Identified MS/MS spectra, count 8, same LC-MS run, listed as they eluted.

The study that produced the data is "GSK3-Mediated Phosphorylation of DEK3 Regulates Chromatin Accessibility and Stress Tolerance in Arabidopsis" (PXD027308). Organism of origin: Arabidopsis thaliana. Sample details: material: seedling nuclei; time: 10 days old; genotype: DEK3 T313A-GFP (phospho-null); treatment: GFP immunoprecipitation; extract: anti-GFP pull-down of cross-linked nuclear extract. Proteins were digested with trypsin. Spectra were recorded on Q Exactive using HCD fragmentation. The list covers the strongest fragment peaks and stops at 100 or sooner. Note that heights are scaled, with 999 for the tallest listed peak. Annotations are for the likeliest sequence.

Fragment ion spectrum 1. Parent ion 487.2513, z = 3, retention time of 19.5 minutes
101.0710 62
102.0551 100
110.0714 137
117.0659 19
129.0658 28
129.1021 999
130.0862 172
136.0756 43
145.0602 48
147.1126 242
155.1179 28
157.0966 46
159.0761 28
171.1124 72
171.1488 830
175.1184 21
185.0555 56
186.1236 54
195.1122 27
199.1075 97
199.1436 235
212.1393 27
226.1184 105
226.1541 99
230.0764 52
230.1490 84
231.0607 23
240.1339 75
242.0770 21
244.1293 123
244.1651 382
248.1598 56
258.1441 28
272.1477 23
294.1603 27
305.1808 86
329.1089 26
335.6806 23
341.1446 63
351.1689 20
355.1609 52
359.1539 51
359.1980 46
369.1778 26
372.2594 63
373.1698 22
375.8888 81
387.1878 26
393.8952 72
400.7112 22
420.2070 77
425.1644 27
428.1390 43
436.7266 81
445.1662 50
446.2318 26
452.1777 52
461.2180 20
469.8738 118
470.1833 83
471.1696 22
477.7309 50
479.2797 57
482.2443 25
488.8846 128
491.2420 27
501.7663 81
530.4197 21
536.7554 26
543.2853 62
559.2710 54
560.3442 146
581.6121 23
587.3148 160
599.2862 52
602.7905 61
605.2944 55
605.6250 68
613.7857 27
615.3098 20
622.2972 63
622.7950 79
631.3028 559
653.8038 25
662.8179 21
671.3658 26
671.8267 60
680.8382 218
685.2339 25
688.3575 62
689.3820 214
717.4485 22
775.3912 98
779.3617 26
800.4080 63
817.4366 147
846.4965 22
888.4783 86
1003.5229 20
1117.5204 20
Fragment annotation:
129.1021  y1-H2O
171.1488  a2
631.3028  y12++
244.1651  y2
147.1126  y1
199.1436  b2
680.8382  y13++
689.3820  y6
130.0862  y1-NH3
817.4366  y7
560.3442  y5
244.1293  int. VGS
226.1184  int. VGS-H2O
102.0551  imm E
226.1541  y2-H2O
888.4783  y8
230.1490  int. TK
501.7663  y9++
622.7950  y12-NH3++
372.2594  y3
622.2972  y12-H2O++
800.4080  y7-NH3
101.0710  imm Q
602.7905  y11++
671.8267  y13-H2O++
559.2710  y10++
230.0764  int. DN
359.1539  int. VGSD
145.0602  int. GS
157.0966  int. VG
212.1393  int. TK-H2O
671.3658  y6-H2O
400.7112  y7-NH3++
117.0659  int. GS-CO
Leading candidate: VVGSDNAQESTKPK - 0.99
Modified residues: none | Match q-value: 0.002

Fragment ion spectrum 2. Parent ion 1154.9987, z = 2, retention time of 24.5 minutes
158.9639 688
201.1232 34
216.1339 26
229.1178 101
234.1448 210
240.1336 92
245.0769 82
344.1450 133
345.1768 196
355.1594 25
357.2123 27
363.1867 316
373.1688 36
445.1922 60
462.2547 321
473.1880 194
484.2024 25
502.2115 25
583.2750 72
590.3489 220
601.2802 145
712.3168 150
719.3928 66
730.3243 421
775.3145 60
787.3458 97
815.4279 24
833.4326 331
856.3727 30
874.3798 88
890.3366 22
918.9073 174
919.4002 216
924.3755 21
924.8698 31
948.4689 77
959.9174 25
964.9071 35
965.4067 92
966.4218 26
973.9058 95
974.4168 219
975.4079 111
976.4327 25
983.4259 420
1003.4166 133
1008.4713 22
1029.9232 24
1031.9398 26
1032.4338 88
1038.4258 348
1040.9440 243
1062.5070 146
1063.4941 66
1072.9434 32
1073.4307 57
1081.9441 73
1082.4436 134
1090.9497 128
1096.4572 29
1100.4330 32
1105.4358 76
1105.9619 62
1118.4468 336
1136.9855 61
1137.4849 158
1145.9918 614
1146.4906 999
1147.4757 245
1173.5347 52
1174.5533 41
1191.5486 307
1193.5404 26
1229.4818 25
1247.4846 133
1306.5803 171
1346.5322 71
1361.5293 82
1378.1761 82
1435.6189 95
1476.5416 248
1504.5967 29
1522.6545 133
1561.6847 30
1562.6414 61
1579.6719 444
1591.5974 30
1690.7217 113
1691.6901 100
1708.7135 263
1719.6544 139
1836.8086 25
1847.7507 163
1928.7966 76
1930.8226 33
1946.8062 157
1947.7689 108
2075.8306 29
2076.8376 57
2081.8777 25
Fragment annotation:
1146.4906  p-NH3++
1145.9918  p-H2O++
1579.6719  y14
730.3243  b6
983.4259  y17++
1038.4258  b18++
1118.4468  b10
833.4326  y7
462.2547  y4
363.1867  y3
1191.5486  y10
1708.7135  y15
1040.9440  y18++
590.3489  y5
974.4168  y17-H2O++
234.1448  y2
345.1768  y3-H2O
473.1880  b4
918.9073  y16++
1306.5803  y11
1847.7507  b16
1946.8062  b17
712.3168  b6-H2O
1062.5070  y9
601.2802  b5
1719.6544  b15
1082.4436  b19++ isotope
344.1450  b3
1522.6545  y13
1247.4846  b11
1003.4166  b9
229.1178  b2
1691.6901  y15-NH3
787.3458  b7
1435.6189  y12
973.9058  b17++
874.3798  b8
1032.4338  y18-NH3++
245.0769  int. ED
1361.5293  b12
948.4689  y8
1928.7966  b17-H2O
1081.9441  b19++
583.2750  b5-H2O
719.3928  y6
1562.6414  y14-NH3
445.1922  a4
1073.4307  b19-NH3++
2076.8376  b18 isotope
1173.5347  y10-H2O
373.1688  int. DEK
964.9071  b17-H2O++
201.1232  a2
1100.4330  b10-H2O
1072.9434  b19-H2O++
924.8698  b16++ isotope
856.3727  b8-H2O
2075.8306  b18
1096.4572  y19-H2O++
357.2123  int. EKV
1031.9398  y18-H2O++
216.1339  y2-H2O
1836.8086  y16
355.1594  int. DEK-H2O
1229.4818  b11-H2O
502.2115  int. EDEK
1029.9232  b18-NH3++
815.4279  y7-H2O
924.3755  b16++
Leading candidate: VEDEKEGSEDENDNEKVESK - 0.99
Modified residues: none | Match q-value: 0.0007

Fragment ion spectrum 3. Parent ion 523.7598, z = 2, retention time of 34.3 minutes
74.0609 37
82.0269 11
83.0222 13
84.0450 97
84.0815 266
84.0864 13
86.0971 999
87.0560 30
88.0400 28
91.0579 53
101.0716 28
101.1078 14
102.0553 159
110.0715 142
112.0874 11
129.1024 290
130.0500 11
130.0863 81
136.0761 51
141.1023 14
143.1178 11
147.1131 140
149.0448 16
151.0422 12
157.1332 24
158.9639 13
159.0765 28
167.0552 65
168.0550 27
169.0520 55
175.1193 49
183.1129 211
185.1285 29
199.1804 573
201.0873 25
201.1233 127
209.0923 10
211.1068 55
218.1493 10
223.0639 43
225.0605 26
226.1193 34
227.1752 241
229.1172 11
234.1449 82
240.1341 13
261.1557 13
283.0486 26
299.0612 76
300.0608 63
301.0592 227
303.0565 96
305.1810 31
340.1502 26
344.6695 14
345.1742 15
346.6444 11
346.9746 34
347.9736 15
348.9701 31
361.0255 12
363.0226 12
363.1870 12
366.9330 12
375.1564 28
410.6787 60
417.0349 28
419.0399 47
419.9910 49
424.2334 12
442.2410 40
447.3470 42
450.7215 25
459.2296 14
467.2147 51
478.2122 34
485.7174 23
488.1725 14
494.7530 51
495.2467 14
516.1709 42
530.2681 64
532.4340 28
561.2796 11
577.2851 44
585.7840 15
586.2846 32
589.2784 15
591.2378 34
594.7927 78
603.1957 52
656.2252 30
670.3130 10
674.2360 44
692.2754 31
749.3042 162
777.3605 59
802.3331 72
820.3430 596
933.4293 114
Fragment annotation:
86.0971  imm L/I
820.3430  y8
199.1804  a2
129.1024  y1-H2O
84.0815  imm K-NH3
227.1752  b2
749.3042  y7
110.0715  imm H
147.1131  y1
201.1233  y2-NH3
933.4293  y9
130.0863  y1-NH3
802.3331  y8-H2O
410.6787  y8++
467.2147  y9++
442.2410  y4
74.0609  imm T
591.2378  y5
692.2754  y6
305.1810  y3
185.1285  int. LA
375.1564  y7++
159.0765  int. GT
157.1332  int. LA-CO
101.1078  imm K
424.2334  y4-H2O
346.6444  y6++
218.1493  y2
Leading candidate: ILAGTC[+45.9877]HSAK - 0.90

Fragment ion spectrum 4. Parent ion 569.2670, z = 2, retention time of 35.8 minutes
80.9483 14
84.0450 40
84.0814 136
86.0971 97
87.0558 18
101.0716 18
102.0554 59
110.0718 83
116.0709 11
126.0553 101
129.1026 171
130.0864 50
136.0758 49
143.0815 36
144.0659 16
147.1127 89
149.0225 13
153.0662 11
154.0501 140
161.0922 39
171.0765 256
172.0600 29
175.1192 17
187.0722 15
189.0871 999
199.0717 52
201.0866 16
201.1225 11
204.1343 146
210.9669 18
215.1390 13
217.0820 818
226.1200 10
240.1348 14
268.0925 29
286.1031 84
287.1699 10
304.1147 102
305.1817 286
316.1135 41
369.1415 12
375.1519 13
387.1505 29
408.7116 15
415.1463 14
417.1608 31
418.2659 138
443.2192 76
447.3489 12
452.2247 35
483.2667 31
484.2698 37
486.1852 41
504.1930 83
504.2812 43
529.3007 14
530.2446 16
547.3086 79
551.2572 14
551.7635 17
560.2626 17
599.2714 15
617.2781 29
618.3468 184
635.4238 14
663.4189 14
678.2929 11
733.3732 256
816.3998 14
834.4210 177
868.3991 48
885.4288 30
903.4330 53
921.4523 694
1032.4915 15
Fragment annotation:
189.0871  a2
217.0820  b2
921.4523  y9
305.1817  y3
733.3732  y7
618.3468  y6
834.4210  y8
129.1026  y1-H2O
204.1343  y2
418.2659  y4
84.0814  imm K-NH3
304.1147  b3
86.0971  imm L/I
147.1127  y1
286.1031  b3-H2O
547.3086  y5
102.0554  imm E
199.0717  b2-H2O
130.0864  y1-NH3
316.1135  int. DAE
84.0450  imm E-H2O
452.2247  y9-H2O++
417.1608  int. TDAE
387.1505  b4-H2O
560.2626  p-H2O++
201.0866  int. AE
1032.4915  y10-H2O
408.7116  y8-H2O++
187.0722  int. DA
529.3007  y5-H2O
215.1390  int. IT
375.1519  int. STDA
287.1699  y3-H2O
Leading candidate: SESTDAEITGK - 0.99
Modified residues: none | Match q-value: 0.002

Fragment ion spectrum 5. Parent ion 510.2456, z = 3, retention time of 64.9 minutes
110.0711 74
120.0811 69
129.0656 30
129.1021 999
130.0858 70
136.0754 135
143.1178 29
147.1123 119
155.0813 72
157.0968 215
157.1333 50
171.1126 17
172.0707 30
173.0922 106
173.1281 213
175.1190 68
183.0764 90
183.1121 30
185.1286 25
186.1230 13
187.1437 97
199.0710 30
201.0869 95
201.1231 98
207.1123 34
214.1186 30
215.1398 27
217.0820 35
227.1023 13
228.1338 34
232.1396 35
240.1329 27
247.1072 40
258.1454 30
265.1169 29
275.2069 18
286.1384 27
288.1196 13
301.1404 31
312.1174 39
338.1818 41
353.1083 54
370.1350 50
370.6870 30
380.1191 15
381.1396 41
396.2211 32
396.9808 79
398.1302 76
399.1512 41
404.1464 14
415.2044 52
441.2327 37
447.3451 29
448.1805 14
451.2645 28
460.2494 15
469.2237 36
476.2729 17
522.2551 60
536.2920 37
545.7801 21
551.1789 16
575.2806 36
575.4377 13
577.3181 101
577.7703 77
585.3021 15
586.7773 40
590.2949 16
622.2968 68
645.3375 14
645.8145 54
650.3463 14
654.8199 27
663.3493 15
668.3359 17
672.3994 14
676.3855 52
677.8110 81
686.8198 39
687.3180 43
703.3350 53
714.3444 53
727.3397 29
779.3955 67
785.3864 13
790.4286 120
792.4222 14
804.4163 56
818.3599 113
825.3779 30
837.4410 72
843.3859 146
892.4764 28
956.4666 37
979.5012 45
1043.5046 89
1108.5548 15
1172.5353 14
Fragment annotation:
129.1021  a2
157.0968  b2
173.1281  int. SI-CO
843.3859  y6
136.0754  imm Y
147.1123  y1
173.0922  int. EA-CO
201.1231  int. SI
201.0869  int. EA
183.0764  int. EA-H2O
1043.5046  y8
677.8110  y11-H2O++
577.7703  y9-H2O++
130.0858  y1-NH3
622.2968  y10++
779.3955  y6-CH4SO
522.2551  y8++
714.3444  y5
979.5012  y8-CH4SO
687.3180  y11++ isotope
586.7773  y9++
686.8198  y11++
956.4666  y7
217.0820  int. ES
258.1454  a3
183.1121  int. SI-H2O
199.0710  int. ES-H2O
825.3779  y6-H2O
727.3397  y12-H2O++
892.4764  y7-CH4SO
654.8199  y11-CH4SO++
286.1384  b3
275.2069  y2
590.2949  y10-CH4SO++
585.3021  y4
1108.5548  y9-CH4SO
1172.5353  y9
650.3463  y5-CH4SO
288.1196  int. AES
Leading candidate: GVEAESIEEM(+15.99)YKK - 0.99
Modified residues: oxidation on M10 | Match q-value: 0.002

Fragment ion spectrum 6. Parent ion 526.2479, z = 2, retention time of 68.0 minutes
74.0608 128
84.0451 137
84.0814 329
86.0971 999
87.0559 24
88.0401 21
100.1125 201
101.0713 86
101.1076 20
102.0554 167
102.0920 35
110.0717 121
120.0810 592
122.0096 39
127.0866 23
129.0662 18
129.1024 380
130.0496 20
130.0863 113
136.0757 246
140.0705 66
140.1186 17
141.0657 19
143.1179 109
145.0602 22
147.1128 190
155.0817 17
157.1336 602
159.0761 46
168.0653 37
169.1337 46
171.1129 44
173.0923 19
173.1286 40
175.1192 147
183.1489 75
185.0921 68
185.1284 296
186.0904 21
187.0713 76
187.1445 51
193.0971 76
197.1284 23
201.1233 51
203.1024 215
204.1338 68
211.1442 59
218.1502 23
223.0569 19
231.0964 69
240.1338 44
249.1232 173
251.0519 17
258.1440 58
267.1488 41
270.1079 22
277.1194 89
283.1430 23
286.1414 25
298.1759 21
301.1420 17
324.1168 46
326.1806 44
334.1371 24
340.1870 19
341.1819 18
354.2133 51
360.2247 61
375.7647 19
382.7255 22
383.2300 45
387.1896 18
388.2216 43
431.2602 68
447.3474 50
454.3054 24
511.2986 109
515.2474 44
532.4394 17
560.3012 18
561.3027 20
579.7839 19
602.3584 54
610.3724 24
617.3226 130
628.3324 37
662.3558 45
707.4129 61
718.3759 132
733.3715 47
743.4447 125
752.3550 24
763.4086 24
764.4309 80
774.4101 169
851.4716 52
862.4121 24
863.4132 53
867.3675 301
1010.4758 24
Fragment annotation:
86.0971  imm L/I
157.1336  a2
129.1024  y1-H2O
84.0814  imm K-NH3
867.3675  y9
185.1284  b2
147.1128  y1
102.0554  imm E
84.0451  imm E-H2O
718.3759  y8
617.3226  y7
74.0608  imm T
130.0863  y1-NH3
204.1338  y2
431.2602  y5
360.2247  y4
101.1076  imm K
560.3012  y6
Leading candidate: ALC[+45.9877]TGEAGVGK - 0.90

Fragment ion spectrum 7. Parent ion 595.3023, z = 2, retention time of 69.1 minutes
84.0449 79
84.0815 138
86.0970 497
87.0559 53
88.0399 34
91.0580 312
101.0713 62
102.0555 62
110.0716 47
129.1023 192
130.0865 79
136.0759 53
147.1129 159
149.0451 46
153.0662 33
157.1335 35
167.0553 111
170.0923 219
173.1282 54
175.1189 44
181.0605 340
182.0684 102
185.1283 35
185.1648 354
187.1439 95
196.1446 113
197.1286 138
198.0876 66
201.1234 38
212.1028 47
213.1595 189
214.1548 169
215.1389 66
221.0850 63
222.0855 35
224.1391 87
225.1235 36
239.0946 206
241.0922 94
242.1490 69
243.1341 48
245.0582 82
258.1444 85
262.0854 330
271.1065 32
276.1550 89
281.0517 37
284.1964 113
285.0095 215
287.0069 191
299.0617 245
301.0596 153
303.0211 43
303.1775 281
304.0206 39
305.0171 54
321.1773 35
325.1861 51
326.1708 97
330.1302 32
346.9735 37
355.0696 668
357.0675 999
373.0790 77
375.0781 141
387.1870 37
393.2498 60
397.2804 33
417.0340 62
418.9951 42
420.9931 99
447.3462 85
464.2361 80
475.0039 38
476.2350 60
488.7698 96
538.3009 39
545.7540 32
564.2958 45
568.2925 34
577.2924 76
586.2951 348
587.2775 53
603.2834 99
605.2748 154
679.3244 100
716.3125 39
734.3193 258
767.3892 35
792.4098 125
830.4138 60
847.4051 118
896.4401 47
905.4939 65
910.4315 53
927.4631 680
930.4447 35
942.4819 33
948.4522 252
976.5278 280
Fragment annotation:
86.0970  imm L/I
586.2951  p-H2O++
734.3193  y6
948.4522  y8
129.1023  y1-H2O
214.1548  a2
147.1129  y1
605.2748  y5
84.0815  imm K-NH3
847.4051  y7
326.1708  b3-NH3
276.1550  y2
224.1391  b2-H2O
258.1444  y2-H2O
84.0449  imm E-H2O
130.0865  y1-NH3
242.1490  b2
102.0555  imm E
101.0713  a1
476.2350  y4
325.1861  b3-H2O
896.4401  b8-H2O
716.3125  y6-H2O
387.1870  y3-H2O
225.1235  b2-NH3
767.3892  b7-H2O
930.4447  y8-H2O
568.2925  b5-NH3
330.1302  int. EEA
Leading candidate: QLTLEEAEEK - 0.99
Modified residues: none | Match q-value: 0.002

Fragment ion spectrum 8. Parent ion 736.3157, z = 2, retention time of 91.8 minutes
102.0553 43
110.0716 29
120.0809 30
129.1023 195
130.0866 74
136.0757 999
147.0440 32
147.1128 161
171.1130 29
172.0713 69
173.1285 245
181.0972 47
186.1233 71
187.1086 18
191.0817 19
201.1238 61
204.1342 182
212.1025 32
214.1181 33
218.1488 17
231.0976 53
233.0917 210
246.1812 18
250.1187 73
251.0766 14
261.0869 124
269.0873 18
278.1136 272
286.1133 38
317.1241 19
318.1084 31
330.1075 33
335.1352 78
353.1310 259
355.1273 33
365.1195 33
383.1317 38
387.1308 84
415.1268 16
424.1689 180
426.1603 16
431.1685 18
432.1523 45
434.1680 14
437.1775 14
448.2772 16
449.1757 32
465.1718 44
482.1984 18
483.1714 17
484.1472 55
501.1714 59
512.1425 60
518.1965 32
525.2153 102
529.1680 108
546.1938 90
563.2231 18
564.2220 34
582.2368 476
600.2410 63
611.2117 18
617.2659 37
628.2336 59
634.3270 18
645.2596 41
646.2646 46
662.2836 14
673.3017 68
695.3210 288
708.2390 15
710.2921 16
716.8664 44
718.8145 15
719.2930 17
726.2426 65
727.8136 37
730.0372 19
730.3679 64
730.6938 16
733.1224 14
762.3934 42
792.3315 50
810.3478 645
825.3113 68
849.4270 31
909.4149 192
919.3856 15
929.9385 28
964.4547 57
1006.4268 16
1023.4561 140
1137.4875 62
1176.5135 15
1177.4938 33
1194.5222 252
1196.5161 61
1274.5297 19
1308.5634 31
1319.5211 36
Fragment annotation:
136.0757  imm Y
810.3478  y8
582.2368  y6
695.3210  y7
278.1136  b2
353.1310  y3
1194.5222  y12
129.1023  y1-H2O
909.4149  y9
204.1342  y2
424.1689  y4
147.1128  y1
1023.4561  y10
261.0869  b2-NH3
525.2153  y5
546.1938  b5-NH3
335.1352  b3
130.0866  y1-NH3
250.1187  a2
186.1233  y2-H2O
172.0713  int. NG
792.3315  y8-H2O
432.1523  b4-NH3
645.2596  b6-NH3
286.1133  int. NGN
564.2220  y6-H2O
1177.4938  y12-NH3
214.1181  int. NV
449.1757  b4
318.1084  b3-NH3
1308.5634  y13
171.1130  int. LG
317.1241  b3-H2O
563.2231  b5
431.1685  b4-H2O
187.1086  y2-NH3
1006.4268  y10-NH3
1176.5135  y12-H2O
662.2836  b6
Leading candidate: YNGNNVDLGTAC[+45.9877]GK - 0.90